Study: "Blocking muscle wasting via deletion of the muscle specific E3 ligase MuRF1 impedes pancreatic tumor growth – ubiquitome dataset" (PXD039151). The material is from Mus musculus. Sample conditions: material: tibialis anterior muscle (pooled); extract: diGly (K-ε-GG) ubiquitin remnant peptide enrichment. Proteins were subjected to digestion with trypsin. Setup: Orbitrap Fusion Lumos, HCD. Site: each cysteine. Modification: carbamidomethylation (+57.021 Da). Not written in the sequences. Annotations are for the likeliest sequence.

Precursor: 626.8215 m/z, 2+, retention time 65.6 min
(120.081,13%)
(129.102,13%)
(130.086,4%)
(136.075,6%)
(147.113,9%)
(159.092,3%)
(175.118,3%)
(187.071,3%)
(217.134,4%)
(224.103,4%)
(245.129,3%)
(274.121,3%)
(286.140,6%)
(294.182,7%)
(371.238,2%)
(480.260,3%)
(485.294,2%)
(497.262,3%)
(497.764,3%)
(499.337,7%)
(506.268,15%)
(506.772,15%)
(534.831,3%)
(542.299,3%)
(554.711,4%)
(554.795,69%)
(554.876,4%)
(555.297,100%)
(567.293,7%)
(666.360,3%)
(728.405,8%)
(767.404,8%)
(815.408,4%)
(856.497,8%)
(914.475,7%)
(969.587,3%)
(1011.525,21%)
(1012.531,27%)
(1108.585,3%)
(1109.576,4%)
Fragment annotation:
- 147.113: y1
- 294.182: y2
- 480.260: y3
- 567.293: y4
- 666.360: y5
- 767.404: y6
- 914.475: y7
- 1011.525: y8
- 506.268: y8²⁺
- 1108.585: y9
- 554.795: y9²⁺
- 129.102: y1-H2O
- 130.086: y1-NH3
- 497.262: y8-H2O²⁺
- 224.103: b3-H2O
- 217.134: int. PF-CO
- 245.129: int. PF
- 542.299: int. PPFTV
- 120.081: F immonium
- 159.092: W immonium
- 497.764: y8-H2O²⁺ iso1
- 506.772: y8²⁺ iso1
Suggested sequence: GSPPFTVSWFK
P(correct): 0.99
Chemical formula: C62H85N13O15; Theoretical neutral mass: 1251.6288 Da; Precursor error: -0.3 ppm; Matched intensity: 53%; Bond coverage: 9 of 10; From protein: Titin (Ttn, A2ASS6); Position in protein: 8688-8698; Protein's organism: Mus musculus; Precursor neutral mass: 1251.628 Da; Order not fixed by the main ion series: G1-S2